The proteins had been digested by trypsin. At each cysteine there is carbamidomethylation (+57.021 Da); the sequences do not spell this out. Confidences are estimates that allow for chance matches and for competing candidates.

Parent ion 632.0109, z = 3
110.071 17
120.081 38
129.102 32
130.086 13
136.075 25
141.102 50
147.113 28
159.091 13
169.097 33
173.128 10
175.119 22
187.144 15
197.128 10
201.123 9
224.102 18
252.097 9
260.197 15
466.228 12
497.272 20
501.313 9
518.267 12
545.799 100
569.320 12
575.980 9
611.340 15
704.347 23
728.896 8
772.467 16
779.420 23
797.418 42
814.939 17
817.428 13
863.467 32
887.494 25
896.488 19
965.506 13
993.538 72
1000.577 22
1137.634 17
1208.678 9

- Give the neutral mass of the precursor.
  1893.011 Da, calculated as (m/z − 1.00728) × 3.

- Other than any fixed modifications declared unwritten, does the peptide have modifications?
  No.

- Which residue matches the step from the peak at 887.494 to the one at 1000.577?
  Gap: 113.083 | Match: leucine or isoleucine (L/I) | Residue mass: 113.084

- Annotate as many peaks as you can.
  110.071 [H immonium]; 120.081 [F immonium]; 141.102 [a2]; 169.097 [b2]; 175.119 [y1]; 501.313 [y4]; 569.320 [y10++]; 575.980 [y16+++]; 728.896 [y13++]; 772.467 [y7]; 779.420 [y14++]; 814.939 [y15++]; 863.467 [y16++]; 887.494 [y8]; 1000.577 [y9]; 1137.634 [y10]; 1208.678 [y11]

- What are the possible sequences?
  PAPATTFAHLDATVVLNR (confidence 0.99)